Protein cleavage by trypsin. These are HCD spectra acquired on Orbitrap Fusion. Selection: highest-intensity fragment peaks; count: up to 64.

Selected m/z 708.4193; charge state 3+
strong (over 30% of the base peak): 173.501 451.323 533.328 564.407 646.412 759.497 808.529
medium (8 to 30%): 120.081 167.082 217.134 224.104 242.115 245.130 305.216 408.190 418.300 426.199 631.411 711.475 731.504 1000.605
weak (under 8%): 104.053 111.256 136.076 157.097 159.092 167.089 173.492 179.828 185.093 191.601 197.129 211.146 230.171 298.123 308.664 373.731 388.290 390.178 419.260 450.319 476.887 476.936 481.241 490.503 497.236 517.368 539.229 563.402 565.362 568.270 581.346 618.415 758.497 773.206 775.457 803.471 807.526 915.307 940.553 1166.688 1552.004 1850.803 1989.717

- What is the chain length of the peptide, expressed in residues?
  Its length is 14 residues.

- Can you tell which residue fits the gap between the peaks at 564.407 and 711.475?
  Gap of 147.068 observed, consistent with residue mass 147.068 for phenylalanine (F).

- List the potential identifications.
  (tmtpro)-LDLLPSGPSMPFIK(tmtpro) (99%)

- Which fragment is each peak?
  imm(M) 104.053
imm(F) 120.081
internal PS-28 157.097
internal PS-18 167.082
internal PS 185.093
internal LP 211.146
internal PF-28 217.134
internal PSG-18 224.104
internal PSG 242.115
internal PF 245.130
whole tag 305.216
b1 418.300
internal PSGPS 426.199
y1 451.323
b2 533.328
y2 564.407
a3 618.415
b3 646.412
y3 711.475
a4 731.504
b4 759.497
y4 808.529
b7 1000.605
b9-18 1166.688

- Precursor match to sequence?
  Expected m/z 708.4192; deviation +0.2 ppm.

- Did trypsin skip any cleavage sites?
  No.